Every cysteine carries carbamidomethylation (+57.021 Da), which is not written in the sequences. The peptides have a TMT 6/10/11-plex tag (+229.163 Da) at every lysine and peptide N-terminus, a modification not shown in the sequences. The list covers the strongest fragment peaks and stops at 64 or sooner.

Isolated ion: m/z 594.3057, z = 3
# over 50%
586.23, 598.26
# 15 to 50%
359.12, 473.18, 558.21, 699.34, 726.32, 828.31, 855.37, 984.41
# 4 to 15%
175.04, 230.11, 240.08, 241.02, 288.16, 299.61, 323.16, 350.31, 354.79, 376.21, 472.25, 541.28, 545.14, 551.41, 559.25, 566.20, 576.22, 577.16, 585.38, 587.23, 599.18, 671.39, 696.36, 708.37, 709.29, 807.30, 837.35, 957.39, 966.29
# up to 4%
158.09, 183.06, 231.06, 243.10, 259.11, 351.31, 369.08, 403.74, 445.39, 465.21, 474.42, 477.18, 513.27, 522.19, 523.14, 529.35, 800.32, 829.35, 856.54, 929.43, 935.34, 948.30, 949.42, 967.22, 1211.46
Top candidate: ENLLEEQGS(+79.97)IALR [0.99]
Calculated mass: 1779.8971 Da | Precursor mass error: -1.0 ppm | Explained intensity: 72% | Source protein: Spectrin alpha chain, non-erythrocytic 1 (SPTAN1, Q13813) | Protein's organism: Homo sapiens | Observed mass: 1779.895 Da | Order not fixed by the main ion series: E1-N2, G8-S9, I10-A11
Fragment annotation: 158.09: y1-NH3, 175.04: y1, 288.16: y2, 299.61: y6-H3PO4²⁺, 359.12: y3 or b1, 472.25: y4, 473.18: b2, 477.18: y8²⁺, 541.28: y5-H3PO4, 558.21: a3, 586.23: b3, 587.23: b3+i, 598.26: y10²⁺, 671.39: a4, 696.36: y6, 699.34: b4, 726.32: y7-H3PO4, 807.30: y7-NH3, 828.31: b5, 829.35: b5+i, 855.37: y8-H3PO4, 856.54: y8-H3PO4+i, 935.34: y8-H2O, 957.39: b6, 984.41: y9-H3PO4, 1211.46: b9-H3PO4

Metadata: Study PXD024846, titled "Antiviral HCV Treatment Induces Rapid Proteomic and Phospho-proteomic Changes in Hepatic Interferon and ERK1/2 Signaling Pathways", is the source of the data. The origin of the sample is Homo sapiens. Experimental condition: material: liver biopsy; clinical group: chronic hepatitis C virus infection; treatment: before and after direct-acting antiviral therapy mixed in TMT plex. The instrument in this experiment was Orbitrap Fusion. Fragment masses are of low resolution, good to about 0.5 m/z.